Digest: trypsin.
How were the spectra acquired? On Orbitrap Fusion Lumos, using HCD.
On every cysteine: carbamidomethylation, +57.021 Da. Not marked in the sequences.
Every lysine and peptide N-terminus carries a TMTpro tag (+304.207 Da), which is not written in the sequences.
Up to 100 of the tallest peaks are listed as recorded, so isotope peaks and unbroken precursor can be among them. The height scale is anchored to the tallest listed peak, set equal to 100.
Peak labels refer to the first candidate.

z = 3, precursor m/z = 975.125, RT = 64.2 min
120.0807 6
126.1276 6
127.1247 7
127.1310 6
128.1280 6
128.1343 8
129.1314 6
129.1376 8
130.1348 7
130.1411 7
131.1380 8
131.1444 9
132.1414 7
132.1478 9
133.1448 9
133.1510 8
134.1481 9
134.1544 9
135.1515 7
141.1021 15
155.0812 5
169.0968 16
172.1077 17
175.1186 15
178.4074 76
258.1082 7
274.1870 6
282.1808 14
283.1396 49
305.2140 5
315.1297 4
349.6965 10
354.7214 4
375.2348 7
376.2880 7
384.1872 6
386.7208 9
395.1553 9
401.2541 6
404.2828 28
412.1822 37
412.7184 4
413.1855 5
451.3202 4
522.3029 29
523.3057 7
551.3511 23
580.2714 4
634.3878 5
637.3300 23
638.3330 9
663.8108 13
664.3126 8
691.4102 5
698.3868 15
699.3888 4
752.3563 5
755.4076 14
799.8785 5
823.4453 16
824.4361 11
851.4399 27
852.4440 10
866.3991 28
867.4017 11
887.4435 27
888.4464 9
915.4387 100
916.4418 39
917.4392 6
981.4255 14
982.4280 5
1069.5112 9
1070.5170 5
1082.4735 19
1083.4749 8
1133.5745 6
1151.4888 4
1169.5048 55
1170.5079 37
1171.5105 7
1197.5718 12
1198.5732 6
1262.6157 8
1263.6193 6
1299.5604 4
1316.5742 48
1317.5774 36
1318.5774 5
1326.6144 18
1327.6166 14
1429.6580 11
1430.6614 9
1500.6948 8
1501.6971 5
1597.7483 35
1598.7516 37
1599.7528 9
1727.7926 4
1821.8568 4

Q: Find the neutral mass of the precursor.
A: 2922.353 Da [(m/z − 1.00728) × 3].

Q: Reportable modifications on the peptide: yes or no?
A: The answer is yes: oxidation on M3.

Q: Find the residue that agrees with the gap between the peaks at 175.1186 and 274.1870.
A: That is a gap of 99.0684, so it matches valine (V) (residue mass 99.0684).

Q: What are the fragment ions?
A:
m/z 175.1186: y1 +R
m/z 274.1870: y2 +V
m/z 375.2348: y3 +T
m/z 522.3029: y4 +F
m/z 637.3300: y5 +D
m/z 752.3563: y6 +D
m/z 866.3991: y7 +N
m/z 981.4255: y8 +D
m/z 1082.4735: y9 +T
m/z 1169.5048: y10 +S
m/z 1316.5742: y11 +F
m/z 1429.6580: y12 +L
m/z 1500.6948: y13 +A
m/z 1597.7483: y14 +P
m/z 404.2828: b1 +V
m/z 551.3511: b2 +F
m/z 698.3868: b3 +M[Oxidation]
m/z 755.4076: b4 +G
m/z 915.4387: b5 +C
m/z 1069.5112: b7 +PG
m/z 1197.5718: b8 +Q
m/z 1326.6144: b9 +E
m/z 1151.4888: y10-18
m/z 634.3878: b3-64
m/z 691.4102: b4-64
m/z 851.4399: b5-64
m/z 1133.5745: b8-64
m/z 1262.6157: b9-64
m/z 376.2880: a1
m/z 887.4435: a5
m/z 141.1021: int PA-28
m/z 155.0812: int PG
m/z 169.0968: int PA
m/z 258.1082: int QE
m/z 282.1808: int PAL
m/z 283.1396: int PGQ
m/z 315.1297: int GQE
m/z 412.1822: int PGQE
m/z 580.2714: int PGQEPA
m/z 120.0807: Imm-F
m/z 305.2140: tag ion
m/z 126.1276: tag reporter
m/z 127.1247: tag reporter
m/z 127.1310: tag reporter
m/z 128.1280: tag reporter
m/z 128.1343: tag reporter
m/z 129.1314: tag reporter
m/z 129.1376: tag reporter
m/z 130.1348: tag reporter
m/z 130.1411: tag reporter
m/z 131.1380: tag reporter
m/z 131.1444: tag reporter
m/z 132.1414: tag reporter
m/z 132.1478: tag reporter
m/z 133.1448: tag reporter
m/z 133.1510: tag reporter
m/z 134.1481: tag reporter
m/z 134.1544: tag reporter
m/z 135.1515: tag reporter
m/z 413.1855: int PGQE 13C
m/z 523.3057: y4 13C
m/z 638.3330: y5 13C
m/z 699.3888: b3 13C
m/z 852.4440: b5-64 13C
m/z 867.4017: y7 13C
m/z 888.4464: a5 13C
m/z 916.4418: b5 13C
m/z 917.4392: b5 13C2
m/z 982.4280: y8 13C
m/z 1070.5170: b7 13C
m/z 1083.4749: y9 13C
m/z 1170.5079: y10 13C
m/z 1171.5105: y10 13C2
m/z 1198.5732: b8 13C
m/z 1263.6193: b9-64 13C
m/z 1317.5774: y11 13C
m/z 1318.5774: y11 13C2
m/z 1327.6166: b9 13C
m/z 1430.6614: y12 13C
m/z 1501.6971: y13 13C
m/z 1598.7516: y14 13C
m/z 1599.7528: y14 13C2

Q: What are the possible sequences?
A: VFM[Oxidation]GCPGQEPALFSTDNDDFTVR
Assignment confidence: secure, 99%
Runners-up: nothing close

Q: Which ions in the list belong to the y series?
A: y1, y2, y3, y4, y5, y6, y7, y8, y9, y10, y11, y12, y13 and y14.